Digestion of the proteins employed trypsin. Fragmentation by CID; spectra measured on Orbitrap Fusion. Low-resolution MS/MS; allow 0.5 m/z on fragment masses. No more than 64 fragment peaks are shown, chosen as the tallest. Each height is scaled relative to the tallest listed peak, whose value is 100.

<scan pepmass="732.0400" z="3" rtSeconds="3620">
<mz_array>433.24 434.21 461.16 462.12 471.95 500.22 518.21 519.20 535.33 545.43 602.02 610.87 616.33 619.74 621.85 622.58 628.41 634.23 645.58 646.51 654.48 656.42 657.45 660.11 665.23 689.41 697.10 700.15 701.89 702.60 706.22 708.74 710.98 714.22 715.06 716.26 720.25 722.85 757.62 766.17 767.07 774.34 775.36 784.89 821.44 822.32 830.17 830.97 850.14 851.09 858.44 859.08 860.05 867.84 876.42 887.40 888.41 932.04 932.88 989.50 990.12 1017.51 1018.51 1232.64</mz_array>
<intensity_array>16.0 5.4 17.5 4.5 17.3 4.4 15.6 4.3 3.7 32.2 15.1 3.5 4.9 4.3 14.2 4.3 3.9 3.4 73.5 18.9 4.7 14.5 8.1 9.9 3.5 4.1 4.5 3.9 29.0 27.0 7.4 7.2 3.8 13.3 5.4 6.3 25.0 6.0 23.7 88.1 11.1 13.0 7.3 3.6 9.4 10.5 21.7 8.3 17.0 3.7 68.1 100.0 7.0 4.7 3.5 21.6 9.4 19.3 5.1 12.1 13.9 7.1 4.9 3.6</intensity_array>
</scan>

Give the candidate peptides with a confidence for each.
ESDFGQQLSIFGNDPKQVGK (99%)

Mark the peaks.
- 461.16: b4-H2O
- 462.12: b4-H2O isotope
- 471.95: y9++
- 518.21: b5-H2O
- 519.20: b5-H2O isotope
- 545.43: y10++
- 602.02: y11++
- 621.85: y17+++
- 645.58: y12++
- 656.42: y6
- 657.45: y6 isotope
- 660.11: y18+++
- 701.89: y13++
- 766.17: y14++
- 774.34: b7-H2O
- 830.17: y15++
- 858.44: y16++
- 887.40: b8-H2O
- 932.04: y17++
- 989.50: y18++

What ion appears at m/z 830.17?
m/z 830.17, ion y15++, the last 15 residues (QQLSIFGNDPKQVGK), charge 2+.

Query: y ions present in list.
y6, y9, y10, y11, y12, y13, y14, y15, y16, y17 and y18.

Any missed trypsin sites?
The peptide has 1, after K16.